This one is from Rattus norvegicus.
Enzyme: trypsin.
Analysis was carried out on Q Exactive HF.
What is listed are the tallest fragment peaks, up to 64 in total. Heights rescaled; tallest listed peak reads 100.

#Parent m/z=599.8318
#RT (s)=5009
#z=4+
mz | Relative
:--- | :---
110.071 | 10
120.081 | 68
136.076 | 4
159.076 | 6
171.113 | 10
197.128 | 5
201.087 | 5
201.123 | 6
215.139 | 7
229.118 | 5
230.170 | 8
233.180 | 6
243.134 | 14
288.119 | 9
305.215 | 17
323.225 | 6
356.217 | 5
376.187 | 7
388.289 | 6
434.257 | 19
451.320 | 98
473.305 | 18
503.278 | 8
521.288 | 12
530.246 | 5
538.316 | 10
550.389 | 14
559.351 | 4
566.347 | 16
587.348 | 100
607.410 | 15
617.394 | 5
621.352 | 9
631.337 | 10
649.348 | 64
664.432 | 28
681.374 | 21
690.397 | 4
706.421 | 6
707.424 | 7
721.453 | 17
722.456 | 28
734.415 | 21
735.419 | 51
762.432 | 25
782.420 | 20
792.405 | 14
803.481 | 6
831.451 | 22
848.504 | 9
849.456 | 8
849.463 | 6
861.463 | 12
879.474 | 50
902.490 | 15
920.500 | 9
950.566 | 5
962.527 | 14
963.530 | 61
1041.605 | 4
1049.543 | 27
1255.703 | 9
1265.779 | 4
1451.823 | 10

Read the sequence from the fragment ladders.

A precursor at m/z 599.8318 with charge 4+ means a neutral mass of 2395.298 Da.

y-ion series, C-terminus onward, starting at 19.018 (water plus a proton):
y1 451.320: +432.302 = K(+304.21)
y2 566.347: +115.027 = D
y3 681.374: +115.027 = a mass that would fit D
y4 782.420: +101.046 = T
y5 879.474: +97.054 = P
Between the last y ion and the whole peptide (MH+): 1516.83 = a gap of unknown composition

b series from the N-terminal end, starting value H+ (1.007):
b1 434.257: +433.250 = E with the terminal +304.21
b2 521.288: +87.031 = S
b3 649.348: +128.060 = Q
b4 762.432: +113.084 = L/I
b5 849.463: +87.031 = S
b6 920.500: +71.037 = A
b7 1049.543: +129.043 = E

Joining the ladders at b 1049.543 and y 879.474: 468.30 = a gap of unknown composition

These singly charged ions give only part of the sequence: (tmtpro)-ESQLSAE[gap 468.30]PT[gap 115.027]DK(tmtpro). Each L may be isoleucine.

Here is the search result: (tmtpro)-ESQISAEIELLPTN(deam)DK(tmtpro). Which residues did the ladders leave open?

IELL weighs 468.295, for the gap of 468.30.
N(deam) weighs 115.027, for the gap of 115.027.
Calculated mass 2395.298 Da; observed 2395.298 Da.

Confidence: very high, 99%
Interpreted peaks: y1 451.320 | y2 566.347 | y3 681.374 | y4 782.420 | y5 879.474 | b1 434.257 | b2 521.288 | b3 649.348 | b4 762.432 | b5 849.463 | b6 920.500 | b7 1049.543 | y5-H2O 861.463 | b2-H2O 503.278 | b3-H2O 631.337 | b5-H2O 831.451 | b6-H2O 902.490 | a3 621.352 | internal SAE 288.119 | internal IEL 356.217 | tag ion 305.215